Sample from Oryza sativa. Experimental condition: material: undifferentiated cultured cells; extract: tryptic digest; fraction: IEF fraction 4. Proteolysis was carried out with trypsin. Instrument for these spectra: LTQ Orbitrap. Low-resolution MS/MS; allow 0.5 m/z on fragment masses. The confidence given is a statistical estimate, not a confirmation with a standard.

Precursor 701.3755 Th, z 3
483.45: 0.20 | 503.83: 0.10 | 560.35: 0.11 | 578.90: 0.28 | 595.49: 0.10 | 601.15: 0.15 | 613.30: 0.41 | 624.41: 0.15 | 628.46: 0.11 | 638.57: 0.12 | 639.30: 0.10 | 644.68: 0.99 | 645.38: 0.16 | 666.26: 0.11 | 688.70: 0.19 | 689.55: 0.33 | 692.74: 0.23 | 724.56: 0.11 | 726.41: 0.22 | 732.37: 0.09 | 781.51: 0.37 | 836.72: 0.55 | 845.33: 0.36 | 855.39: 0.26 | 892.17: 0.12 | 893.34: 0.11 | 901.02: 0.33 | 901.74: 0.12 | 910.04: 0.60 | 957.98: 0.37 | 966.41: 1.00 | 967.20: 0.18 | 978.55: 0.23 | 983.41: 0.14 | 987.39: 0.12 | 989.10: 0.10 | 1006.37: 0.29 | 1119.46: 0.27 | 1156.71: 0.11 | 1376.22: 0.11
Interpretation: GILEQNHTLIQEISQNHK - 0.99
Mods: none
Chemical formula: C90H148N28O30
Precursor mass error: +6.2 ppm
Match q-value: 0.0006
Residues whose order the peaks leave open: G1-I2, L3-E4, H7-L9, S14-H17
Fragment ions: y5 (613.30); y6 (726.41); y7 (855.39); y8 (983.41); y12^2 (724.56); y13^2 (781.51); y14^2 (845.33); y16^2 (966.41); y16^3 (644.68); b9 (1006.37); b9^2 (503.83); b10 (1119.46); b10^2 (560.35); b11^2 (624.41); b12^2 (688.70); b17^2 (978.55); b16-H2O^2 or y15-H2O^2 (901.02); y15^2 or b16^2 (910.04)